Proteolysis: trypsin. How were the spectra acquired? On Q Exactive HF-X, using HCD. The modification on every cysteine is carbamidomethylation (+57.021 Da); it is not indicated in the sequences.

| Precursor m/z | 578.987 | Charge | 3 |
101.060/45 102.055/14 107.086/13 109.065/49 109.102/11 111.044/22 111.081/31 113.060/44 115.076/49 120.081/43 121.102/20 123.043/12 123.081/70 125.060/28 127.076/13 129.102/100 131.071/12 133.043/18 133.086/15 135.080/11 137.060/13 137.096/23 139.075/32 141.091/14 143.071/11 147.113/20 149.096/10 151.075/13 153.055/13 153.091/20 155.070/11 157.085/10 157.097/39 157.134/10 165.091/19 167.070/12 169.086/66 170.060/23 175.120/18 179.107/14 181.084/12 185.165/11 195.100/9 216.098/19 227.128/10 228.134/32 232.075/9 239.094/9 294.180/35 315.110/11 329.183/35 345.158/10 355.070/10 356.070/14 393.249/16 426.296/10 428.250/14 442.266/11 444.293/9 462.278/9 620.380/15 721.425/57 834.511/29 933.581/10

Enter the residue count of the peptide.
Peptide length = 16 residues.

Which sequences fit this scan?
#1 GVALCATEVITNLVFK, near certain, 99%

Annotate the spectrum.
imm(E): 102.055
imm(F): 120.081
a2: 129.102
imm(C(cam)): 133.043
y1: 147.113
b2: 157.097
b3: 228.134
y2: 294.180
int. ITN: 329.183
int. ALC: 345.158
y3: 393.249
int. VITN: 428.250
int. ITNL: 442.266
y5: 620.380
y6: 721.425
y7: 834.511
y8: 933.581

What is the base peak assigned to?
Ion: a2. m/z: 129.102. Corresponds to the first 2 residues (GV), charge 1+, minus CO.

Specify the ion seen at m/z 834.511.
Peak m/z 834.511 -> y7: the last 7 residues (ITNLVFK), charge 1+.

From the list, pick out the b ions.
b2 and b3.